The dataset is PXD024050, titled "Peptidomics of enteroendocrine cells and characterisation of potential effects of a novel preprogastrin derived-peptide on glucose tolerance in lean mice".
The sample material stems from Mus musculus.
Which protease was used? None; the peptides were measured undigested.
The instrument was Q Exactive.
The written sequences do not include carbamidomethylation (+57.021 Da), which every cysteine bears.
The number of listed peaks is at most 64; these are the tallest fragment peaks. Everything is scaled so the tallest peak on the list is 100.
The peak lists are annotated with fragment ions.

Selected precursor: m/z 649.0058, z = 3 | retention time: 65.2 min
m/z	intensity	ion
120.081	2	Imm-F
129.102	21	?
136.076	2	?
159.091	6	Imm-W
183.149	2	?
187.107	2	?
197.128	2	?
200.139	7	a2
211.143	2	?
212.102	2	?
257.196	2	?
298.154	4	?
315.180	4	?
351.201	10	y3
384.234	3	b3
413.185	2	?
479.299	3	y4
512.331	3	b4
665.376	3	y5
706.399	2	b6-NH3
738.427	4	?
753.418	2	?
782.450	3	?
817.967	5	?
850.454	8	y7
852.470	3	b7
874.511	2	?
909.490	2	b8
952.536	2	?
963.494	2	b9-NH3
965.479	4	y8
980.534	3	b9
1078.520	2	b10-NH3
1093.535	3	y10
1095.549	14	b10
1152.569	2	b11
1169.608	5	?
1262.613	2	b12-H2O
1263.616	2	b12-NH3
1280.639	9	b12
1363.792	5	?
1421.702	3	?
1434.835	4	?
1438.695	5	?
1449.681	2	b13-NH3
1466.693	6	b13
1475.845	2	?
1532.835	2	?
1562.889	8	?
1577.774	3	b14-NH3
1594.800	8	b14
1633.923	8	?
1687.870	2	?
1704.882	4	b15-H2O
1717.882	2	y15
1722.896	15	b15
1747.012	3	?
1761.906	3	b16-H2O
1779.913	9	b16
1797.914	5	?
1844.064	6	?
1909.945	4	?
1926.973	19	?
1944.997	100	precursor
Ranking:
  NIRKPNEGADGQWKKGF	almost certain, 99%
Chemical formula: C86H133N27O25; Calculated monoisotopic mass: 1943.9966 Da; Error: -0.5 ppm; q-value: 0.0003; Taxon: Mus musculus